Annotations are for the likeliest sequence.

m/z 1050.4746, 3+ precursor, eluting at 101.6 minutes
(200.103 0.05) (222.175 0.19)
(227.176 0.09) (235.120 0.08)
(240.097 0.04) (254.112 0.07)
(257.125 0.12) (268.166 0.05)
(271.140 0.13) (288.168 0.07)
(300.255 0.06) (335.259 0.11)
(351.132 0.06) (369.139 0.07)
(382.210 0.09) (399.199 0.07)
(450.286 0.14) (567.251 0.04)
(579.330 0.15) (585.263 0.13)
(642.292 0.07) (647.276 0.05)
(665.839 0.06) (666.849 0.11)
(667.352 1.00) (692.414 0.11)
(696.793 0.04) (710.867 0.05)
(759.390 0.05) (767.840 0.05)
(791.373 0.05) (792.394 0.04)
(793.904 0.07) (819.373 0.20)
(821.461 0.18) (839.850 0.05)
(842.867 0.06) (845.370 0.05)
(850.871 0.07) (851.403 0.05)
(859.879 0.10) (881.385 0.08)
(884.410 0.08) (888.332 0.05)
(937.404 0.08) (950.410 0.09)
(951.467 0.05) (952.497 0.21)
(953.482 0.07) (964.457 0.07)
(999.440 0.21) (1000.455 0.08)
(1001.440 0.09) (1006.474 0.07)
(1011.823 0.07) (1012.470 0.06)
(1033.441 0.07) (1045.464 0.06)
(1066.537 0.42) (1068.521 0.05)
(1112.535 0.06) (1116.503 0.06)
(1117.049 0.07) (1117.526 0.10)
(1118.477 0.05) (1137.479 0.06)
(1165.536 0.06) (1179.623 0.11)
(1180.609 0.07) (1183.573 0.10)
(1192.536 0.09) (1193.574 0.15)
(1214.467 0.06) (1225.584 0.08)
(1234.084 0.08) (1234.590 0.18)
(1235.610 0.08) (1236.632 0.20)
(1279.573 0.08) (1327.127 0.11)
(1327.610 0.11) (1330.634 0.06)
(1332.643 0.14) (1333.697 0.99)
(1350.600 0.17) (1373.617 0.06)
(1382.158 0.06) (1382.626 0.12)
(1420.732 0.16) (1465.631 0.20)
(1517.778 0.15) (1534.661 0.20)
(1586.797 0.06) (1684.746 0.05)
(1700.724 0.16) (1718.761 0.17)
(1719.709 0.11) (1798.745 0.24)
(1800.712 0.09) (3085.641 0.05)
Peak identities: {"667.352": "y12++", "1333.697": "y12", "1066.537": "y9", "952.497": "y8", "1236.632": "y11", "1465.631": "b14", "819.373": "b8", "1534.661": "b15-H3PO4", "222.175": "y2", "821.461": "y7", "1234.590": "y23-H3PO4++ isotope", "1350.600": "b13", "1420.732": "y13", "579.330": "y5", "1517.778": "y14", "450.286": "y4", "271.140": "b3", "585.263": "b6", "257.125": "int QQ", "1179.623": "y10", "1327.127": "y25-H3PO4++", "692.414": "y6", "335.259": "y3", "859.879": "b17-H3PO4++", "382.210": "int PGLN", "1192.536": "b11", "1234.084": "y23-H3PO4++", "235.120": "int PH", "1279.573": "b12", "793.904": "y15-H3PO4++", "254.112": "b3-NH3", "399.199": "b4", "642.292": "int PGLNME", "1033.441": "b20-H2O++", "1586.797": "y15-H3PO4", "1045.464": "b10", "200.103": "int AQ", "759.390": "y14++", "268.166": "int PGL", "1068.521": "y20-H3PO4++", "767.840": "b15-H3PO4++", "710.867": "y13++", "567.251": "b6-H2O"}
Best hit: AAQQGEPHPEFSADS[+79.9663]PSPGLNMELEDIAK[+4.0251]
Est. probability: 99%
Alternatives: none in contention
Mods: phosphorylation on S15 and a SILAC label on K29
Formula: C131H198[2H]4N35O51PS
Theoretical neutral mass: 3148.3998 Da
Mass error: +0.7 ppm
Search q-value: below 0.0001

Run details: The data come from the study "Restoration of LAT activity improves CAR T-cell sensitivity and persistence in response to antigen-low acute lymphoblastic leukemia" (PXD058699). Source organism: Homo sapiens. Peptides were generated by digestion with trypsin. Measured on Q Exactive HF-X (HCD).